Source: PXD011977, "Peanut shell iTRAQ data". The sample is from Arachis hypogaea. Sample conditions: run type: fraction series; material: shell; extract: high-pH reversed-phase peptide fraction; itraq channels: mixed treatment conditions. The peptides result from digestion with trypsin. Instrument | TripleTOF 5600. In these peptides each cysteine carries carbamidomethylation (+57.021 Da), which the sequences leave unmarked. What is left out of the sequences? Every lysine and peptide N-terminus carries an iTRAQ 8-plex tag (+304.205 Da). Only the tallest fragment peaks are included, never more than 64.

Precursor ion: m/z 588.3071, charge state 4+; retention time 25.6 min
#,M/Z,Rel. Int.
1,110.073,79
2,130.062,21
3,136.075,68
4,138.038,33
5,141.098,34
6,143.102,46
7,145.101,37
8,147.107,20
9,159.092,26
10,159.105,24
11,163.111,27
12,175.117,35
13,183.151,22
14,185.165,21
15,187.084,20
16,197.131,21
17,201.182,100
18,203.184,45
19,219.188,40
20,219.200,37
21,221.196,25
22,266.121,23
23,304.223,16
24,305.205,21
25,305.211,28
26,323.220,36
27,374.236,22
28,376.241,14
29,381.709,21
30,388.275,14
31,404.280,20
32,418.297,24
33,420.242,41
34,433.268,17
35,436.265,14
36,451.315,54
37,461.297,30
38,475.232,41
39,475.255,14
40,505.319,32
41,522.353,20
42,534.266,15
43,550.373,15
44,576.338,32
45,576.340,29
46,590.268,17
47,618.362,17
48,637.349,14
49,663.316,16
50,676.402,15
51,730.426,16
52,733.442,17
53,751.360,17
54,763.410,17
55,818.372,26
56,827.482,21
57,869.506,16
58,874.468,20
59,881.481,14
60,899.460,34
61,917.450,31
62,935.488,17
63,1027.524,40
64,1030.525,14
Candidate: RN(deam)AN(deam)HQPPVLVDLDWNR
Conf.: 65%
Not ruled out: R(cit)NAN(deam)HQPPVLVDLDWNR (confidence 30%)
Too few site-determining ions to place the modification firmly.
Ions assigned (top candidate): 110.073: immonium H | 159.092: immonium W | 175.117: y1 | 305.211: whole tag | 381.709: b4^2 | 475.232: y3 | 576.340: b2 | 590.268: y4 | 818.372: y6 | 899.460: b5 | 917.450: y7 | 1027.524: b6 | 1030.525: y8